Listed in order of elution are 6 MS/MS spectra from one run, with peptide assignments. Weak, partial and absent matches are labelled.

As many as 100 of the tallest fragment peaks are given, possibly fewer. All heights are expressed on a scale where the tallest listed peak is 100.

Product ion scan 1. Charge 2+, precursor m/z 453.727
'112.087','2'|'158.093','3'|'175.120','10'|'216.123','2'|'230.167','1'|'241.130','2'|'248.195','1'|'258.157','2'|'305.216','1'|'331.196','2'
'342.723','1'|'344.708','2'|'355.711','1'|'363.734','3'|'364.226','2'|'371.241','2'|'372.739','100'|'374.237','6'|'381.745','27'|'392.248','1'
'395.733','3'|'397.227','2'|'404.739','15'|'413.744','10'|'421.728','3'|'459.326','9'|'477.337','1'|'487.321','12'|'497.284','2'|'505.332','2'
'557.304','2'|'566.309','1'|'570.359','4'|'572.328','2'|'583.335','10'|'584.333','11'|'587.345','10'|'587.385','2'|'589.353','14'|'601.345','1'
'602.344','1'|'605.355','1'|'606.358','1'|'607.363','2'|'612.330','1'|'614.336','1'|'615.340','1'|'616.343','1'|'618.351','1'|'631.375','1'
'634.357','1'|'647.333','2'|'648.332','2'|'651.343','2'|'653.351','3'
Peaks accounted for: no ion series assigned
Match: no peptide assigned

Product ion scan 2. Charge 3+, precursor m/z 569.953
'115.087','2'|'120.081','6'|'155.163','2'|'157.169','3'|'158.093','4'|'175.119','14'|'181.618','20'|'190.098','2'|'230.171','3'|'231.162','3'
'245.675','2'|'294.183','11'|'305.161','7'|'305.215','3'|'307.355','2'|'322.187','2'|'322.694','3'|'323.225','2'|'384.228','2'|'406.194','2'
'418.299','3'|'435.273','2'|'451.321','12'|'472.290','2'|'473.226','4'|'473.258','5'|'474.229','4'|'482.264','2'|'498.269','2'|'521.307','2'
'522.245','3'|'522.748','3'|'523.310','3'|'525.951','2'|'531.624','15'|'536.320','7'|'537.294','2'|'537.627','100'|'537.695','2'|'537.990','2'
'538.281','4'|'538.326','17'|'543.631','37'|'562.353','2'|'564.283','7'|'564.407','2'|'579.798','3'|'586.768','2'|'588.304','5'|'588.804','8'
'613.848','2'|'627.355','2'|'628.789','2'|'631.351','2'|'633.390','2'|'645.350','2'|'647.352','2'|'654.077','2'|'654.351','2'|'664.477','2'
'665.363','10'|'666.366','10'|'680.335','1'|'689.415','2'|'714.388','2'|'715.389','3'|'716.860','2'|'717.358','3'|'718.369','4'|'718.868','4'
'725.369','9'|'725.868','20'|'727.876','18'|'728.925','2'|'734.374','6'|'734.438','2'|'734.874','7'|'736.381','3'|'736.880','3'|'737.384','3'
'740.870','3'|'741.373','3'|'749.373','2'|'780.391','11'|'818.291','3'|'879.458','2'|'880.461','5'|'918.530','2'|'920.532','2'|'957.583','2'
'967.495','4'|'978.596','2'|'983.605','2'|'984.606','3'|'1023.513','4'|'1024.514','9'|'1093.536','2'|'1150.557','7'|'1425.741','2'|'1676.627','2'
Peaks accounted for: no ion series assigned
Match: unknown

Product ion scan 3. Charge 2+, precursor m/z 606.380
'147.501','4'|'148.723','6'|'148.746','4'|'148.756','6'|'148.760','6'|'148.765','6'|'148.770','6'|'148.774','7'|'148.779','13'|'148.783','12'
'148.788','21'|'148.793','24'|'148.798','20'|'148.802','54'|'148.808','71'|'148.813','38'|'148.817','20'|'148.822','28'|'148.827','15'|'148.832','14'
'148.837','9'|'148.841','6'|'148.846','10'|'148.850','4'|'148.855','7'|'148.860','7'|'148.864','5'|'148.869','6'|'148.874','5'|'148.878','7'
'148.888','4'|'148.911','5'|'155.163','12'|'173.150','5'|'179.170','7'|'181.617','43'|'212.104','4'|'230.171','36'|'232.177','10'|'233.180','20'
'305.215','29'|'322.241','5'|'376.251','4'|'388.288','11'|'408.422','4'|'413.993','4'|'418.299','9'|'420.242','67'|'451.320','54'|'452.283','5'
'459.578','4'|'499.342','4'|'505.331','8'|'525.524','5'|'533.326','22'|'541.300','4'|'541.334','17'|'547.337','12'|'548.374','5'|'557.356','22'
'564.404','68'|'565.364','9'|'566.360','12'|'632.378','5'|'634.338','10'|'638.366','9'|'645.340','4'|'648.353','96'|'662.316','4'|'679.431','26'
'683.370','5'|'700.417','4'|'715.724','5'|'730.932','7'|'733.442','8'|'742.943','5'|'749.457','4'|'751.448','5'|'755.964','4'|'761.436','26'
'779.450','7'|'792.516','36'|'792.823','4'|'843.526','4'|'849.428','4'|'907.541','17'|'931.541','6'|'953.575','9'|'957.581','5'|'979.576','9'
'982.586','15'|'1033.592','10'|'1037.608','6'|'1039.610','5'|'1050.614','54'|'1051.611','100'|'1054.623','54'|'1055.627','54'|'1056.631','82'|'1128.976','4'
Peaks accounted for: no ion series assigned
Match: no peptide assigned

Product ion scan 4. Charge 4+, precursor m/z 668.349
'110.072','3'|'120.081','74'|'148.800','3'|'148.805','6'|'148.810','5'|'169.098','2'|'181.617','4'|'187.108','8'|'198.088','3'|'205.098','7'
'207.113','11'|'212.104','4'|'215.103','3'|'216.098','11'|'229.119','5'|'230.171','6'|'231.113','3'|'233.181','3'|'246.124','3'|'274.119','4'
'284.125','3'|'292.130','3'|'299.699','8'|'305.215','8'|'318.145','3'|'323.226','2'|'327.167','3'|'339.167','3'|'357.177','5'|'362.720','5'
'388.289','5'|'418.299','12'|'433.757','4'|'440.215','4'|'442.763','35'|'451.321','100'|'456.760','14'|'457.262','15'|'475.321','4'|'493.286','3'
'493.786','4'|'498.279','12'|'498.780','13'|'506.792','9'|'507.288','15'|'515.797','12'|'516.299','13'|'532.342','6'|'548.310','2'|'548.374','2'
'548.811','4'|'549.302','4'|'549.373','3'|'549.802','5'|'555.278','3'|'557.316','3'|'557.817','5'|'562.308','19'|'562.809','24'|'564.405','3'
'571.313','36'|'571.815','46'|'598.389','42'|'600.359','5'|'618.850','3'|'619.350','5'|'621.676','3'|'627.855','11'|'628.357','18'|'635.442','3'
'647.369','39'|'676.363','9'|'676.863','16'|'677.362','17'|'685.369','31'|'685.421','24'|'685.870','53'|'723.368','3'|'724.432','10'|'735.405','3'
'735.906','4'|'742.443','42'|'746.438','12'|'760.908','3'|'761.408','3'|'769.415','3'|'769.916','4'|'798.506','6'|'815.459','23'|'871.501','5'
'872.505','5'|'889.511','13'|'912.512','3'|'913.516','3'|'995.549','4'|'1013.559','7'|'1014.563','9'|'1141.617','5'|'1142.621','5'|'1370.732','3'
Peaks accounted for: y1 +K[+304.2071] (451.321), y2 +F (598.389), y2^2 (299.699), y3 +S (685.421), y4 +G (742.443), y5 +F (889.511), b1 +[+304.2071]-L (418.299), b2 +G (475.321), b3 +G (532.342), b4 +D (647.369), b5 +V (746.438), y4-18 (724.432), y4-18^2 (362.720), y5-18 (871.501), b6-98 (815.459), b7-98 (912.512), b8-98 (1013.559), b9-98 (1141.617), int. FGS-18 (274.119), int. FGS (292.130), int. PTQ (327.167), int. QID (357.177), int. PTQID (555.278), Imm-F (120.081), whole tag (305.215), y5-18 M+1 (872.505), b7-98 M+1 (913.516), b8-98 M+1 (1014.563), b9-98 M+1 (1142.621)
Match: [+304.2071]-LGGDVS[+79.9663]PTQIDVSQFGSFK[+304.2071]
How sure: 99%
Other contenders: none close
Residues whose order the peaks leave open: S6-Q14

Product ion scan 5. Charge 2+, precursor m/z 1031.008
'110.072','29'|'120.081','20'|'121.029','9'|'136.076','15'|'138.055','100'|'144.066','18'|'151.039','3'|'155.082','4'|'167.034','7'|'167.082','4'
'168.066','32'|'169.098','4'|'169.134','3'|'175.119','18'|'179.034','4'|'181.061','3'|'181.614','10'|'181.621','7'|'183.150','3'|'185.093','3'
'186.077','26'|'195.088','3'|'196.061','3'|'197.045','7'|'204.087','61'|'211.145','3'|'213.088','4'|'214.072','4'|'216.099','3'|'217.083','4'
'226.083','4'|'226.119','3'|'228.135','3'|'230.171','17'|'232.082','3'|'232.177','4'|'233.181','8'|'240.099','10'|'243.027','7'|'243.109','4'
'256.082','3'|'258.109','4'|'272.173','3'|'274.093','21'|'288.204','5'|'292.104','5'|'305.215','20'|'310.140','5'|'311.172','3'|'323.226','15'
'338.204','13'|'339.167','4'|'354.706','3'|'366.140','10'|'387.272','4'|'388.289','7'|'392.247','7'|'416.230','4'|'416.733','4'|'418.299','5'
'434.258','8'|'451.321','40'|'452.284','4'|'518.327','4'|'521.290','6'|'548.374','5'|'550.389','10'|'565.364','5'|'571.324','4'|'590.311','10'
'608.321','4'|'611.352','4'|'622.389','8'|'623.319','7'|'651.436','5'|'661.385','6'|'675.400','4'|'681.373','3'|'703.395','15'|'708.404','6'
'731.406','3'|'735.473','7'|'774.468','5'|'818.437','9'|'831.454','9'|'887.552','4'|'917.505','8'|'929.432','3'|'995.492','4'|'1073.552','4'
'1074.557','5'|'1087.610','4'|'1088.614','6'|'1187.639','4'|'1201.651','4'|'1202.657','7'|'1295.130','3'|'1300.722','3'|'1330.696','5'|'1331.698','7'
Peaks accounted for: no ion series assigned
Match: not identified

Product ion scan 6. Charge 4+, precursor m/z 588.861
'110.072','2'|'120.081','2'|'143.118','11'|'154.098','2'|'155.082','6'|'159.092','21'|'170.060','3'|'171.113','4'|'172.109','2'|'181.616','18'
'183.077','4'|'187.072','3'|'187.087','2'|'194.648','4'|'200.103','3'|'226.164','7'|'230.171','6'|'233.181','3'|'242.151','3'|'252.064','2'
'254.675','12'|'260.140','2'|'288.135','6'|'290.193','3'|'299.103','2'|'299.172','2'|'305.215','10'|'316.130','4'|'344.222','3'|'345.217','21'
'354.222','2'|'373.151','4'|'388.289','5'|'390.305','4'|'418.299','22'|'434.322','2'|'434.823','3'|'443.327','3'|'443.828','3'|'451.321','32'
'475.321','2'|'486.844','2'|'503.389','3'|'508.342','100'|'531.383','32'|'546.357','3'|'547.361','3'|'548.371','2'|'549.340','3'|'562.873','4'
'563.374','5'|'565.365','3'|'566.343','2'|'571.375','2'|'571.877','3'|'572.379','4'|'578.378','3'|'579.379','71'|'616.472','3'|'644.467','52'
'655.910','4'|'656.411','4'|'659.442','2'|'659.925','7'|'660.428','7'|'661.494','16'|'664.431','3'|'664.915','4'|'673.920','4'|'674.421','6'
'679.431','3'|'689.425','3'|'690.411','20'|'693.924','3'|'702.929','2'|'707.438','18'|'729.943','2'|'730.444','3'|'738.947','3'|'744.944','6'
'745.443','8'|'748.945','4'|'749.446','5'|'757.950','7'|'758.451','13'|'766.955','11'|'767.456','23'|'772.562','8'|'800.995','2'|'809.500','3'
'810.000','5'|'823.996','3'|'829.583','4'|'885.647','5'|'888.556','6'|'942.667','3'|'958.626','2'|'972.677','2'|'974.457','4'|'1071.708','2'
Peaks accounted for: no ion series assigned
Match: unassigned

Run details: The sample originates from Mus musculus. The study tests whether chronic continuous hypoxia (11% oxygen) prevents neurodegeneration in a mouse Parkinson's disease model made by intrastriatal injection of alpha-synuclein preformed fibrils, with alpha-synuclein monomer as the control. Substantia nigra proteomes and phosphoproteomes from four groups (monomer or fibril injection, each under normoxia or hypoxia) were quantified by TMTpro multiplexing. Substantia nigra lysed in urea/SDS EPPS buffer, reduced, alkylated, SP3 cleanup, Lys-C/trypsin digestion, TMTpro labelling and pooling; Fe-NTA phosphopeptide enrichment, flow-through for total proteome with basic reversed-phase fractionation; Orbitrap Fusion Lumos/Eclipse LC-MS/MS. Experimental condition: strain: C57BL/6J; material: substantia nigra; extract: phosphopeptide enrichment (Fe-NTA); method: TMTpro multiplex, Orbitrap LC-MS/MS; mixed conditions: alpha-synuclein monomer or preformed fibril injection, normoxia (21% oxygen) or hypoxia (11% oxygen). Proteolysis: trypsin. Fragmentation was done with HCD.